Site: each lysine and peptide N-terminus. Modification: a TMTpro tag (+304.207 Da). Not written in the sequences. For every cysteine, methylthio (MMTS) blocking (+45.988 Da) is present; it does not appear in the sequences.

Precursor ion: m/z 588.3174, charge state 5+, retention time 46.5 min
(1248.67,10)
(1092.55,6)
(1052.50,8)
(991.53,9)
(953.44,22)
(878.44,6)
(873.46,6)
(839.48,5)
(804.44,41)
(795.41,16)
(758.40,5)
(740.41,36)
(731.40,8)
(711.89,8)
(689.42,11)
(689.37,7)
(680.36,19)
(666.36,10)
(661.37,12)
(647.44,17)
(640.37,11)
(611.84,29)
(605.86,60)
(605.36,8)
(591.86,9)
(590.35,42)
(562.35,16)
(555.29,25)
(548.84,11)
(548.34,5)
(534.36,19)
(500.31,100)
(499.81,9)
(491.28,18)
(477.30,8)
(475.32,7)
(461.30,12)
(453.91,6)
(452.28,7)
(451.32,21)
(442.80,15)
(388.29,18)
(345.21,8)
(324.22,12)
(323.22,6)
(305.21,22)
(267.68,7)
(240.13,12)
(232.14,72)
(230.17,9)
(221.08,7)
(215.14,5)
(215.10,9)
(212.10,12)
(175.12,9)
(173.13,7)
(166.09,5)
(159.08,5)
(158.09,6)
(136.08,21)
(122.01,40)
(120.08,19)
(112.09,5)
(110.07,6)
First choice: FKDPNCVGTVLASRPHTLDGR
Match confidence: 99%
Calculated monoisotopic mass: 2936.5610 Da; Mass error: -3.5 ppm; Intensity explained: 51%; Bonds covered: 14 of 20; Source protein: DAZ-associated protein 1 (DAZAP1, Q96EP5); Taxon: Homo sapiens
Peak annotations:
- 110.07: imm. H
- 112.09: imm. R-NH3
- 120.08: imm. F
- 158.09: y1-NH3
- 159.08: internal GT
- 175.12: y1
- 212.10: internal PN
- 215.14: internal TL
- 232.14: y2
- 305.21: intact tag
- 442.80: b2^2
- 452.28: b1
- 500.31: b3^2
- 548.34: internal KD
- 548.84: b4^2
- 555.29: y10^2
- 605.86: b5^2
- 611.84: y11^2
- 661.37: y12^2
- 680.36: b6^2
- 711.89: y13^2
- 731.40: y14-H2O^2
- 740.41: y14^2
- 758.40: b8^2
- 795.41: y7
- 1092.55: y10-NH3

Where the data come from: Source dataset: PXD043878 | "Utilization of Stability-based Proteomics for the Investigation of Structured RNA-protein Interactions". The analysed material came from Homo sapiens. Sample conditions: strain: LNCaP; material: nuclear lysate. The sample was digested using trypsin. Instrument: Orbitrap Exploris 480; fragmentation: HCD.